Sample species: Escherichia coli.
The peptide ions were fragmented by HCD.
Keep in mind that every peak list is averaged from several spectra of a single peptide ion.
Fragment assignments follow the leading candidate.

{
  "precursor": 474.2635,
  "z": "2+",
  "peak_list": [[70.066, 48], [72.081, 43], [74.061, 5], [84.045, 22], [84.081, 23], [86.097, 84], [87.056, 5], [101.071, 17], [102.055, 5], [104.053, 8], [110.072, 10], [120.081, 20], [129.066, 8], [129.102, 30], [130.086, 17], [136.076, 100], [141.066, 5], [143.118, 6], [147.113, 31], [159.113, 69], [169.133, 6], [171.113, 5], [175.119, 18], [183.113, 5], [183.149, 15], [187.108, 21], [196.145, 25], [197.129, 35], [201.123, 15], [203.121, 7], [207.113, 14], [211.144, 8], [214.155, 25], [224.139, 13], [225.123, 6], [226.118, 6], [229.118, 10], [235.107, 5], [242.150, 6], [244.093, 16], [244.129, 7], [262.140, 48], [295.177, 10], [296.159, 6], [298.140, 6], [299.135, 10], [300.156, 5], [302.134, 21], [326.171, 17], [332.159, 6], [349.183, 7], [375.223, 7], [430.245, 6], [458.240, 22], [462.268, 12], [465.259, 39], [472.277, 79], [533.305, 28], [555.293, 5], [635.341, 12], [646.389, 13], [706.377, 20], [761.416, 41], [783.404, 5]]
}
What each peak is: y1 +K 147.113, y2 +N[Deamidated] 262.140, y3 +I 375.223, y4 +P 472.277, y5 +Y 635.341, y6 +A 706.377, b2 +QL 242.150, y1-H2O 129.102, y1-NH3 130.086, y2-H2O 244.129, b2-H2O 224.139, b2-NH3 225.123, b3-H2O 295.177, b3-NH3 296.159, b4-H2O 458.240, b5-H2O 555.293, b7-H2O 783.404, a1 101.071, a2 214.155, p-H2O++ 465.259, int. PI-CO 183.149, int. IN[Deamidated]-CO 201.123, int. AY-CO 207.113, int. PI 211.144, int. IN[Deamidated] 229.118, int. AY 235.107, int. PIN[Deamidated] 326.171, int. AYP 332.159, P immonium 70.066, Q-NH3 immonium 84.045, K-NH3 immonium 84.081, L/I immonium 86.097, Y immonium 136.076
Top candidate: QLAYPIN[Deamidated]K
P(correct): 0.99
Intensity explained: 62%
Cleavages seen: 6 of 7
Source protein: Small ribosomal subunit protein bS6 (rpsF, P02358)
Organism: Escherichia coli